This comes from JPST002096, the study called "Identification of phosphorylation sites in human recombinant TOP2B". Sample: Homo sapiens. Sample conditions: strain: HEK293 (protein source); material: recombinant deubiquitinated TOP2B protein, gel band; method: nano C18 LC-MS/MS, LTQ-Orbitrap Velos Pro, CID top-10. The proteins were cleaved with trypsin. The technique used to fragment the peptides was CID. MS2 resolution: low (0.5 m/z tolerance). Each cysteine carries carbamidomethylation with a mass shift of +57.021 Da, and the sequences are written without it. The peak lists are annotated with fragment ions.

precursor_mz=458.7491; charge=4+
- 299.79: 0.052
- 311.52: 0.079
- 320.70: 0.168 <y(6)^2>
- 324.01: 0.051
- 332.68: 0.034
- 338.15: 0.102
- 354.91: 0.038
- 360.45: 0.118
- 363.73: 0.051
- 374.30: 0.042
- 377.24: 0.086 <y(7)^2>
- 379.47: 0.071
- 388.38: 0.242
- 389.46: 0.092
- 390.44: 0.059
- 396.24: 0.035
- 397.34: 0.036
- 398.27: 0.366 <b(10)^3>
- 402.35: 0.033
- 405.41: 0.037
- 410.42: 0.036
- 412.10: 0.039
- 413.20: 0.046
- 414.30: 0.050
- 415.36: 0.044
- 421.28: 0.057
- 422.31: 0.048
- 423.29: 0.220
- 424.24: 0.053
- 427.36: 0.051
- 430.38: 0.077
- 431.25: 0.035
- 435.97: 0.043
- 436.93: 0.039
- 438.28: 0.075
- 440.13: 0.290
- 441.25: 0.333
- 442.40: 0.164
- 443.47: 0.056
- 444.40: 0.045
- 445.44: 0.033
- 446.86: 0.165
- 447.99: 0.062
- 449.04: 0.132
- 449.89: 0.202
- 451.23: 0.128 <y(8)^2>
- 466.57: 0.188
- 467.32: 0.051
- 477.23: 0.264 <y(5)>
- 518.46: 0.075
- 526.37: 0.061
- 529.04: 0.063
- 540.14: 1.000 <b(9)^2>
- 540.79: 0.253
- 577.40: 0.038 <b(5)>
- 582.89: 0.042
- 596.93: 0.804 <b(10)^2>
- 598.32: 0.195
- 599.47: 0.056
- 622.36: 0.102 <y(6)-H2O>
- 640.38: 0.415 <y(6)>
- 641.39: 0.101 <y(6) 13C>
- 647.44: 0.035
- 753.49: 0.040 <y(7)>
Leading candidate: RLHGLPEQ(deam)FLYGTATK (highly likely, 85%)
Chemical formula: C84H130N22O24
Precursor mass error: +2.4 ppm
Bonds covered: 5 of 15
Protein match: DNA topoisomerase 2-beta (TOP2B, Q02880)
Location: 697-712
Organism: Homo sapiens
Stretches of unproven order: R1-L5, P6-Q8, G12-K16